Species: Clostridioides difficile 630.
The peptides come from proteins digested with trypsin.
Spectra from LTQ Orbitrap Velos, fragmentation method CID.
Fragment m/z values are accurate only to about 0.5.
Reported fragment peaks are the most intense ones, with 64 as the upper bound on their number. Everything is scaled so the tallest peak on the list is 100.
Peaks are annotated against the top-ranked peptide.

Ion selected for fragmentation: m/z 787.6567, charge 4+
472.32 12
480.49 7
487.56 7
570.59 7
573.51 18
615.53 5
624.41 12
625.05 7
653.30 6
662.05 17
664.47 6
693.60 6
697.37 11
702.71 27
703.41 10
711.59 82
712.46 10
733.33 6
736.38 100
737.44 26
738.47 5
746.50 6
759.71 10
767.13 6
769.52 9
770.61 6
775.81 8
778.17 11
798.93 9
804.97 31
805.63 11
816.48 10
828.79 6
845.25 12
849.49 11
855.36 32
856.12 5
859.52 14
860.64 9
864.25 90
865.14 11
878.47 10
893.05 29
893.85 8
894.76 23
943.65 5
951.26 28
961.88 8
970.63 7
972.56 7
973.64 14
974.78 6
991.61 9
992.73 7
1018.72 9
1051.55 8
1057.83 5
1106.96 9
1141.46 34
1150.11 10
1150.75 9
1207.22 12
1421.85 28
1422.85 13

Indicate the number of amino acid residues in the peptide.
Its length is 29 residues.

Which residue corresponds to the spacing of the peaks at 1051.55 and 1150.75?
Here the gap is 99.20, a match for valine (V) with its residue mass of 99.07.

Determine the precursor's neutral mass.
3146.598 Da, the result of (m/z minus 1.00728) times 4.

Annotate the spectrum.
ion	m/z
y4	472.32
y5	573.51
y7	849.49
y9	1051.55
y10	1150.75
y11++	624.41
y16++	864.25
y18++	970.63
y22+++	804.97
y26+++	943.65
b12++	662.05
b13	1421.85
b13++	711.59
b15++	816.48
b16++	845.25
b17++	894.76
b18++	951.26
b21++	1106.96
y6 or b7	736.38
b22++ or y21++	1150.11
b13 M+1	1422.85

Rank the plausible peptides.
* GYVSAEENKTENVPIGVLPVDSIYTPVEK (99%)

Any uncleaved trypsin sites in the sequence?
1, after K9.